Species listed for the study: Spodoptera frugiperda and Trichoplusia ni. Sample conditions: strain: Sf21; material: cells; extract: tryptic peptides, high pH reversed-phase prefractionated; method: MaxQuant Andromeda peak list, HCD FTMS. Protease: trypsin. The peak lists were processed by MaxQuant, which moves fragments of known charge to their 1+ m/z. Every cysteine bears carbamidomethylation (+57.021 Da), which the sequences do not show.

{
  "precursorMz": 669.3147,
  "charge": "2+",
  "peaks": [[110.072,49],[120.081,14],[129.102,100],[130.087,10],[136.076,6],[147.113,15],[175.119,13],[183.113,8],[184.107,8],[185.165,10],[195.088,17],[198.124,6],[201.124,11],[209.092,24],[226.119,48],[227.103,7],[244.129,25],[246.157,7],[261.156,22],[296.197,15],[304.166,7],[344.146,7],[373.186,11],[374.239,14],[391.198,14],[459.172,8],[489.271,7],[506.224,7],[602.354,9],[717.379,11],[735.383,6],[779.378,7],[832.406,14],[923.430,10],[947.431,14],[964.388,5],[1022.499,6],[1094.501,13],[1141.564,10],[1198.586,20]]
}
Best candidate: DKFDN[+0.9840]DLDLNK
Probability: 99%
PTMs: deamidation on N5 | Calculated mass: 1336.6147 Da | Backbone bonds with an ion: 9 of 10
Assignments: y1 at 147.113, y2 at 261.156, y3 at 374.239, y4 at 489.271, y5 at 602.354, y6 at 717.379, y7 at 832.406, y8 at 947.431, y9 at 1094.501, b2 at 244.129, b3 at 391.198, b4 at 506.224, b8 at 964.388, y1-H2O at 129.102, y1-NH3 at 130.087, b2-H2O at 226.119, b2-NH3 at 227.103, b3-H2O at 373.186, N[+0.9840]DL internal at 344.146, DN[+0.9840]DL internal at 459.172, immonium F at 120.081